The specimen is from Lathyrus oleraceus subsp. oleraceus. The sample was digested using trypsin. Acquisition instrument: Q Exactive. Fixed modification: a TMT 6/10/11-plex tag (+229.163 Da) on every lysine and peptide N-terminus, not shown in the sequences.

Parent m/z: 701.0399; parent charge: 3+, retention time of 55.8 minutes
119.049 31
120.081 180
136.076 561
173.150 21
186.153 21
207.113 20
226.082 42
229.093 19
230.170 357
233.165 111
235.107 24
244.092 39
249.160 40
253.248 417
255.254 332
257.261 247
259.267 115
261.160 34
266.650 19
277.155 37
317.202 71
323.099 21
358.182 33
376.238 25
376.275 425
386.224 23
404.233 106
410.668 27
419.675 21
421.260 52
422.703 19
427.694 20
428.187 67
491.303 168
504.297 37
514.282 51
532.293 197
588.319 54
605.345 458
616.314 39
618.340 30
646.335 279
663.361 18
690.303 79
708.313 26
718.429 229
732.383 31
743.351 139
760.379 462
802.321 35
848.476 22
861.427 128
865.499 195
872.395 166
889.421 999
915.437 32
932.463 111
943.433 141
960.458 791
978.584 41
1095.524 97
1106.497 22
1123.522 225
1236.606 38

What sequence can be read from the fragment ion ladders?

Neutral mass 2100.098 Da (precursor m/z 701.0399, 3+).

From the C-terminus, the y series, with water plus one proton (19.018) as its origin:
y1 376.275: +357.257 = K(+229.16)
y2 491.303: +115.028 = D
y3 605.345: +114.042 = N
y4 718.429: +113.084 = L/I
y5 865.499: +147.070 = F
y6 978.584: +113.085 = L/I
Remainder from the last y ion to MH+: 1122.52 = a gap of unknown composition

The b ladder begins at 1.007 (a proton) and is read from the N-terminus:
b1 317.202: +316.195 = S with the terminal +229.16
b2 404.233: +87.031 = S
b3 532.293: +128.060 = Q
b4 646.335: +114.042 = N
b5 760.379: +114.044 = N
b6 889.421: +129.042 = E
b7 960.458: +71.037 = A
b8 1123.522: +163.064 = Y
b9 1236.606: +113.084 = L/I

SSQNNEAYLFINDK is the matched peptide, and its calculated mass is 2100.089 Da. The mass differences alone cannot distinguish L from I.

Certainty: 99%
Annotated peaks:
imm. F	120.08
imm. Y	136.08
int AY-CO	207.11
int NE-H2O	226.08
int NN	229.09
intact tag	230.17
int LF-CO	233.17
int AY	235.11
int NE	244.09
int YL-CO	249.16
int LF	261.16
int YL	277.16
b1	317.20
a2	376.24
y1	376.28
b2-H2O	386.22
b2	404.23
y2	491.30
a3	504.30
b3-H2O	514.28
b3	532.29
y3-NH3	588.32
y3	605.35
a4	618.34
b4	646.34
y4	718.43
a5	732.38
b5-NH3	743.35
b5	760.38
y5-NH3	848.48
a6	861.43
y5	865.50
b6-NH3	872.40
b6	889.42
a7	932.46
b7-NH3	943.43
b7	960.46
y6	978.58
a8	1095.52
b8-NH3	1106.50
b8	1123.52
b9	1236.61